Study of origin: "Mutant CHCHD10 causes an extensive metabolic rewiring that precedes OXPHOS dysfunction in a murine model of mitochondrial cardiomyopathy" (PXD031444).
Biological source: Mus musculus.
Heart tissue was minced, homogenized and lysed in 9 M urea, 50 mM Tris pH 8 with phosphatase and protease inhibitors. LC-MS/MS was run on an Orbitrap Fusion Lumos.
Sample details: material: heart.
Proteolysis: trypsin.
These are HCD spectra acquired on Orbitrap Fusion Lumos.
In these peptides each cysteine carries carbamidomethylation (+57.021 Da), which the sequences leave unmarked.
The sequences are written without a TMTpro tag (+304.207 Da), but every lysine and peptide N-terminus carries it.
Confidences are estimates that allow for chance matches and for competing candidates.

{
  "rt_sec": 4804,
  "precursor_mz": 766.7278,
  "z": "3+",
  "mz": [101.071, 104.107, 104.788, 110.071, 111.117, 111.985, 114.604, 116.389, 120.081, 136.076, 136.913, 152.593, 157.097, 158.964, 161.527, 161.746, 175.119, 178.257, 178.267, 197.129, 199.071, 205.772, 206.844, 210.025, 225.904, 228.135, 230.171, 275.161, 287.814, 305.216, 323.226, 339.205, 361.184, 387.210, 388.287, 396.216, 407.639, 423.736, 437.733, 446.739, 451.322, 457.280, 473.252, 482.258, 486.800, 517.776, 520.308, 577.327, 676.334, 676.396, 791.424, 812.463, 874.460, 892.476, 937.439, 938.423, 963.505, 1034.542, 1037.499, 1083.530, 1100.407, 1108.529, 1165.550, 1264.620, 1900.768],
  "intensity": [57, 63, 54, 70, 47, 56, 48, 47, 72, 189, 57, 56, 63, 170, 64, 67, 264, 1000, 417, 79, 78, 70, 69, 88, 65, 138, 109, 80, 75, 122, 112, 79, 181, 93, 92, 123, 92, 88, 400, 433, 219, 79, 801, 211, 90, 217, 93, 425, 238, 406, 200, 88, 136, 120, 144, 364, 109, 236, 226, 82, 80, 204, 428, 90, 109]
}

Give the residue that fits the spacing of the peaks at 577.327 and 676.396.
The spacing comes out at 99.069. That corresponds to valine (V), residue mass 99.068.

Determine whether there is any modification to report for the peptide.
Yes, this peptide has deamidation on N18.

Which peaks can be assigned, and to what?
- y1 +R, 175.119
- y3 +AD, 361.184
- y6 +ISN(+0.98), 676.334
- y8 +FD, 938.423
- y9 +V, 1037.499
- y10 +A, 1108.529
- y11 +G, 1165.550
- y12 +V, 1264.620
- b3 +GTG, 520.308
- b4 +G, 577.327
- b5 +V, 676.396
- b6 +D, 791.424
- b7 +T, 892.476
- b8 +A, 963.505
- b9 +A, 1034.542
- b7-H2O, 874.460
- int(AVG), 228.135
- imm(F), 120.081
- tag ion, 305.216

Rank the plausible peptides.
GTGGVDTAAVGAVFDISN(+0.98)ADR (prob. 95%)

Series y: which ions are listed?
y1, y3, y6, y8, y9, y10, y11 and y12.